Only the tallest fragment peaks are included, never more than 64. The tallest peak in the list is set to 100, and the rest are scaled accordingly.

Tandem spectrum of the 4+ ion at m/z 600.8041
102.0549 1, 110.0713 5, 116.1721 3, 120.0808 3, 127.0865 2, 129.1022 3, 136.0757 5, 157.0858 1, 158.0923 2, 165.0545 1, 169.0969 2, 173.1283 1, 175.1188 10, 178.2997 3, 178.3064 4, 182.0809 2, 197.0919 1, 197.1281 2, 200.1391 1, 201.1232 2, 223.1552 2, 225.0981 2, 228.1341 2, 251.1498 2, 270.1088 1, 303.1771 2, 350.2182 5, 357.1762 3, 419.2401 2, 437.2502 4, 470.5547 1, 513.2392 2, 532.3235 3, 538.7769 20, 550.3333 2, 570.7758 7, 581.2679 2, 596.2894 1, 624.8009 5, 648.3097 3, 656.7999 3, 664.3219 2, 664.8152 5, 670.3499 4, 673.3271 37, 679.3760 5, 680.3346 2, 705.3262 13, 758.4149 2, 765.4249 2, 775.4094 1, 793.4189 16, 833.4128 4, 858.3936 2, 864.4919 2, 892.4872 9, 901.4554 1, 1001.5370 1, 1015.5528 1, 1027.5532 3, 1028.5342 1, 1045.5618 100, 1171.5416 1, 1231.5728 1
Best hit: VLHSIENVVPGDSRYPM[+15.9949]VSER
Confidence in the match: 0.99
Next best: none close
Bond coverage: 10 of 20
Observed mass: 2399.187 Da
Stretches of unproven order: V1-H3, G11-D12, S13-E20
Marked peaks: 175.1188 (y1), 570.7758 (y9++), 656.7999 (y11++), 705.3262 (y12++), 470.5547 (y12+++), 350.2182 (b3), 437.2502 (b4), 550.3333 (b5), 679.3760 (b6), 793.4189 (b7), 892.4872 (b8), 158.0923 (y1-NH3), 670.3499 (y6-CH4SO), 833.4128 (y7-CH4SO), 538.7769 (y9-CH4SO++), 624.8009 (y11-CH4SO++), 673.3271 (y12-CH4SO++), 419.2401 (b4-H2O), 532.3235 (b5-H2O), 775.4094 (b7-H2O), 765.4249 (a7), 864.4919 (a8), 270.1088 (internal-PGD), 357.1762 (internal-IEN), 513.2392 (internal-PGDSR), 102.0549 (immonium E), 110.0713 (immonium H), 136.0757 (immonium Y)

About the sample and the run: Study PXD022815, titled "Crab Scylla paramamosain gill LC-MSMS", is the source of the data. Species of origin: Scylla paramamosain. Proteins were cut into peptides with trypsin. The instrument in this experiment was Orbitrap Fusion Lumos; ions were fragmented by HCD.